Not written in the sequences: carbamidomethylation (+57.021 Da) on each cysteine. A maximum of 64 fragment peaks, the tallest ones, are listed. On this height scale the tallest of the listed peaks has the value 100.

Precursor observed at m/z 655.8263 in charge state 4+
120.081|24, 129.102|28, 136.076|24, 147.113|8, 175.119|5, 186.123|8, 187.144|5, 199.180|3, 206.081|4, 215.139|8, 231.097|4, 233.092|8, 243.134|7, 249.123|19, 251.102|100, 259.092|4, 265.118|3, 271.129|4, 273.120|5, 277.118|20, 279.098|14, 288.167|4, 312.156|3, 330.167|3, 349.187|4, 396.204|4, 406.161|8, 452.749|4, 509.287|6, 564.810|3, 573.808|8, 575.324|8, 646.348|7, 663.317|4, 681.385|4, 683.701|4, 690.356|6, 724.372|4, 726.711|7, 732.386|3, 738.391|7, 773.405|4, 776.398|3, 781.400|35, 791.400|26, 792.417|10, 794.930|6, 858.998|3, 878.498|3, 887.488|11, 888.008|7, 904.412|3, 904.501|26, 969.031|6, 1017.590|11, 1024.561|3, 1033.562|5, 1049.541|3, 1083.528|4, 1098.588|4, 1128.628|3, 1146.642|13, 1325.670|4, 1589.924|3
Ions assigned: 147.11 [y1] | 575.32 [y5] | 288.17 [y5++] | 690.36 [y6] | 791.40 [y7] | 396.20 [y7++] | 452.75 [y8++] | 509.29 [y9++] | 573.81 [y10++] | 738.39 [y13++] | 794.93 [y14++] | 887.49 [y16++] | 969.03 [y17++] | 646.35 [y17+++] | 732.39 [y19+++] | 781.40 [y20+++] | 279.10 [b2] | 129.10 [y1-H2O] | 186.12 [y2-H2O] | 564.81 [y10-H2O++] | 251.10 [a2] | 187.14 [internal-TI-CO] | 215.14 [internal-TI] | 231.10 [internal-EE-CO] | 243.13 [internal-IE] | 249.12 [internal-FE-CO] | 259.09 [internal-EE] | 273.12 [internal-QSG] | 277.12 [internal-FE] | 312.16 [internal-IDT-H2O] | 330.17 [internal-IDT] | 349.19 [internal-YGK] | 406.16 [internal-FEE] | 120.08 [immonium F] | 136.08 [immonium Y]
Peptide call: DYFEEYGKIDTIEIITDRQSGK, probability 99%
Formula: C116H178N28O41; Theoretical neutral mass: 2619.2704 Da; Precursor error: +2.2 ppm; Species: Homo sapiens; Measured neutral mass: 2619.276 Da; Residues the ladder does not order: D1-Y2, G7-K8, D10-I12, R18-G21

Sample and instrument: Source organism: Homo sapiens. Sample details: clinical group: histologically normal; time: fetal; material: gut; extract: basic reversed-phase peptide fractionation; method: basic reversed-phase fractionation, LTQ Orbitrap Elite; fraction: 11. The digest was prepared with trypsin. Peptide fragmentation: HCD.